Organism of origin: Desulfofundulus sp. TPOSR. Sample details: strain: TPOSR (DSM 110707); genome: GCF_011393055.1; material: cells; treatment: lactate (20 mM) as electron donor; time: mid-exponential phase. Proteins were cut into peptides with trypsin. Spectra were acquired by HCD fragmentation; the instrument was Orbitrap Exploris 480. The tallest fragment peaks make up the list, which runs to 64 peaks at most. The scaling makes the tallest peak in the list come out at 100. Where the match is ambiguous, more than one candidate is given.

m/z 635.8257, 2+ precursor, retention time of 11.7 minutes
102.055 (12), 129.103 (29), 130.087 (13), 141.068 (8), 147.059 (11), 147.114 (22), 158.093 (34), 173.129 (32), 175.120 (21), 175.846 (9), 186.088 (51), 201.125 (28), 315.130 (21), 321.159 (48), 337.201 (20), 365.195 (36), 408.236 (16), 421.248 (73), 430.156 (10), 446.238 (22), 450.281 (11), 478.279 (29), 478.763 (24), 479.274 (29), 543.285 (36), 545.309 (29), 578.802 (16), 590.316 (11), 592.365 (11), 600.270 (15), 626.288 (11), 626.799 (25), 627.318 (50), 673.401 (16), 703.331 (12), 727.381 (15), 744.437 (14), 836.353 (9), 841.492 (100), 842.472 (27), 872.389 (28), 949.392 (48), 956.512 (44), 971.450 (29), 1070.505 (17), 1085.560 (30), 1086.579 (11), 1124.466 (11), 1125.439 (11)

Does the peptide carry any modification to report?
Nope.

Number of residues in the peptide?
12 residues in total.

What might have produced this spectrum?
NAEDPAKVAAER
Confidence in the match: 0.99

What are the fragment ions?
102.055: immonium E
158.093: a2+
175.120: y1+
186.088: b2+
315.130: b3+
337.201: y6++
421.248: y8++
430.156: b4+
446.238: y4+
478.763: y9++
543.285: y10++
545.309: y5+
578.802: y11++
627.318: precursor-NH3++
673.401: y6+
744.437: y7+
841.492: y8+
956.512: y9+
1085.560: y10+

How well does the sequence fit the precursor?
The calculated m/z comes out at 635.8229, for an error of +4.3 ppm.

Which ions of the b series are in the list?
b2, b3 and b4.

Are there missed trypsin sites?
1 in total, after K7.

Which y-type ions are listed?
y1, y4, y5, y6, y7, y8, y9, y10 and y11.